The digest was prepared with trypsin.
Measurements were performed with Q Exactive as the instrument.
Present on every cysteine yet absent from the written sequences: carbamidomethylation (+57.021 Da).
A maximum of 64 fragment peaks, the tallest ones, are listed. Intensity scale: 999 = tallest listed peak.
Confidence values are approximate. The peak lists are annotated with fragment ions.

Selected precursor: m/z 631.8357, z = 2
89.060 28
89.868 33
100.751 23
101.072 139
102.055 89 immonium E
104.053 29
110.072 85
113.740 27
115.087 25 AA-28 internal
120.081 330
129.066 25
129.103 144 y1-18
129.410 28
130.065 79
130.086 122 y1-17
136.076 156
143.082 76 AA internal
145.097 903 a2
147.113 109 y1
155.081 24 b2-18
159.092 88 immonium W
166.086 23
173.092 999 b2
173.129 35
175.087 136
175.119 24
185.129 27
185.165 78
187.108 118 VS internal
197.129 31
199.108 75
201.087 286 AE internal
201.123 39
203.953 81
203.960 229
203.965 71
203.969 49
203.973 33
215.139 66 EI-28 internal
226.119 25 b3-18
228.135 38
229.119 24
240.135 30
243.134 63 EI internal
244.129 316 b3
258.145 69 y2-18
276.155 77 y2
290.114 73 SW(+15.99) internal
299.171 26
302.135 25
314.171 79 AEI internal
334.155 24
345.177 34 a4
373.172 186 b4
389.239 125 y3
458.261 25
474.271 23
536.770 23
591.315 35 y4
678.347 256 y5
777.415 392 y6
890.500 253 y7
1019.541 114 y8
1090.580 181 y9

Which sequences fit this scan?
#1 TAAEIVSW(+15.99)LEK (90%)

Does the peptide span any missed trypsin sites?
No site was missed.

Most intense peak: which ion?
The identity of the m/z 173.092 peak is b2: the first 2 residues (TA), charge 1+.

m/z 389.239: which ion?
It is y3 at m/z 389.239: the last 3 residues (LEK), charge 1+.